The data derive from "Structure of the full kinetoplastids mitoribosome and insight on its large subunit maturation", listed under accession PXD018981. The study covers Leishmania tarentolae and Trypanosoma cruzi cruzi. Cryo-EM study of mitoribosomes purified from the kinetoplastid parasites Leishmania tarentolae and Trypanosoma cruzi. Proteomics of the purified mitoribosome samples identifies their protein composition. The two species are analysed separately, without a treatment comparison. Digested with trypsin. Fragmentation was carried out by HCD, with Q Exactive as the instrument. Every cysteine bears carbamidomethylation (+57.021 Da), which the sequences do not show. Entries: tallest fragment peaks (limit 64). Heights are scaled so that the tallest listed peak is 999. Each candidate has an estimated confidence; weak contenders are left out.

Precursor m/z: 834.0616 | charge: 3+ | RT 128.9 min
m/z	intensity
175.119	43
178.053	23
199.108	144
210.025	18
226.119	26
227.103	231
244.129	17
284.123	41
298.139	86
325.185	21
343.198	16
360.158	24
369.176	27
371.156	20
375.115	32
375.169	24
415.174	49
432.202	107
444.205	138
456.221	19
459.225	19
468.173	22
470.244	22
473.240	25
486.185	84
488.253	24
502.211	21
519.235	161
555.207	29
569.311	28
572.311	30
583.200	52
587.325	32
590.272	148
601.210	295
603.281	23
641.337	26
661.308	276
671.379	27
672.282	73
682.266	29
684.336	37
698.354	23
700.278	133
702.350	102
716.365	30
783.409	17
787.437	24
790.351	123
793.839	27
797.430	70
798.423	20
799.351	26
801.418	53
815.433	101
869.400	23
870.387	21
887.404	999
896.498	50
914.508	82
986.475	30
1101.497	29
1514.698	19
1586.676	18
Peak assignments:
ion	m/z
y1 +R	175.119
y3 +PC	432.202
y4 +S	519.235
y5 +A	590.272
y6 +A	661.308
y7 +E	790.351
y8 +P	887.404
y8^2+	444.205
y9 +V	986.475
y10 +D	1101.497
y15	1586.676
y15^2+	793.839
b3 +VGS	244.129
b4 +V	343.198
b6 +ML	587.325
b7 +D	702.350
b8 +I	815.433
b9 +V	914.508
b15	1514.698
y3-NH3	415.174
y4-NH3	502.211
y8-H2O	869.400
y13-NH3^2+	672.282
b3-H2O	226.119
b4-H2O	325.185
b6-H2O	569.311
b7-H2O	684.336
b8-H2O	797.430
b9-H2O	896.498
a8	787.437
internal PE-CO	199.108
internal PE	227.103
internal PEG	284.123
internal PEA	298.139
internal MLD	360.158
internal PEAA	369.176
internal PEGS	371.156
internal GSDD	375.115
internal GSVM	375.169
internal VMLD	459.225
internal MLDI	473.240
internal PEGSD	486.185
internal PEGSDD	601.210
Top hit: VGSVMLDIVPEGSDDVPEAASPCR, confident
Modified residues: only the fixed ones; Error: +0.3 ppm; Cleavages seen: 15 of 23; Protein match: Dihydrolipoamide acetyltransferase component of pyruvate dehydrogenase complex (LtaPh_0501900, A0A640K9E7); Species: Leishmania tarentolae; Order not shown by the fragments: V1-S3, M5-L6, P10-D14, P22-C23